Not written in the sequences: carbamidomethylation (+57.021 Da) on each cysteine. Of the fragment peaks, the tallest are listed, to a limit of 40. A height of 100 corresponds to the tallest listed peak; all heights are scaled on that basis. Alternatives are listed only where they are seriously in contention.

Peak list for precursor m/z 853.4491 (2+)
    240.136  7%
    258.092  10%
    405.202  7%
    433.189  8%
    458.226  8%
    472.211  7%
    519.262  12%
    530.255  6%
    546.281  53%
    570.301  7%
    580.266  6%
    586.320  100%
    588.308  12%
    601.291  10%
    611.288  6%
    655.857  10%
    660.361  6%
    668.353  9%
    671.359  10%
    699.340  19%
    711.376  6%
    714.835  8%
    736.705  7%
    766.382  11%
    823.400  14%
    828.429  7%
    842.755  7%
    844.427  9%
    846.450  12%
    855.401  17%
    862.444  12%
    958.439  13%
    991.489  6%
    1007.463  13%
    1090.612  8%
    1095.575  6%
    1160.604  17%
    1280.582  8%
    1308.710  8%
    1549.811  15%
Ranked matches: {"GVQNFAVQYIPENVK": "high"}
Mods: none; Calculated mass: 1704.8835 Da; Error: +0.1 ppm; Intensity explained: 29%; Bonds covered: 4 of 14; Order not fixed by the main ion series: G1-V2, N4-Q8, Y9-I10, P11-K15
Interpreted peaks:
| m/z | ion |
|---|---|
| 586.320 | y5 |
| 711.376 | y12^2 |
| 1549.811 | y13 |
| 844.427 | b8 |
| 699.340 | b7-NH3 |

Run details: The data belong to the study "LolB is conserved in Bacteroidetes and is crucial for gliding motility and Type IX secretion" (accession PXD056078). organism=Flavobacterium johnsoniae. Proteolysis was carried out with trypsin. Run on timsTOF Pro.